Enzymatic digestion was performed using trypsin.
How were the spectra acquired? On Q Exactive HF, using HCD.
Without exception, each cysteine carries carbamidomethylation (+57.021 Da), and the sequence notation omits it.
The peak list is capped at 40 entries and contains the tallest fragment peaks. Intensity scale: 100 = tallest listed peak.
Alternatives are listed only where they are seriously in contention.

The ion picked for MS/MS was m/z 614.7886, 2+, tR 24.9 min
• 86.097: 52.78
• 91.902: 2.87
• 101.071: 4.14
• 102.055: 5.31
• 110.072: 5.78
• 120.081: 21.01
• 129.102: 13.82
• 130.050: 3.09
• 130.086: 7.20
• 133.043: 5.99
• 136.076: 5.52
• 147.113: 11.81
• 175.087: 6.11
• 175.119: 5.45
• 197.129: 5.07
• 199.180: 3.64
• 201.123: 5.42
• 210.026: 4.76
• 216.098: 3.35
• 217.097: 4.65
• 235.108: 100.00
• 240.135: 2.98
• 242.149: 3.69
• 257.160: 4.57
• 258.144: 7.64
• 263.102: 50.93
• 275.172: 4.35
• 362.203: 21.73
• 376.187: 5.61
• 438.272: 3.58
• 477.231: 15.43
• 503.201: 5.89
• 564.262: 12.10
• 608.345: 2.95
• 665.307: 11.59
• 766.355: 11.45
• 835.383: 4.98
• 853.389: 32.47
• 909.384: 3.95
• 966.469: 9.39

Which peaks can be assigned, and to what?
147.11 = y1; 275.17 = y2; 362.20 = y3; 477.23 = y4; 766.36 = y7; 853.39 = y8; 966.47 = y9; 263.10 = b2; 376.19 = b3; 564.26 = b5; 665.31 = b6; 129.10 = y1-H2O; 130.09 = y1-NH3; 257.16 = y2-H2O; 258.14 = y2-NH3; 835.38 = y8-H2O; 235.11 = a2; 201.12 = LS internal; 216.10 = SQ internal; 86.10 = imm(L/I); 101.07 = imm(Q); 120.08 = imm(F)

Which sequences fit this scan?
  DFLSTTSN(deam)SQK (prob. 99%)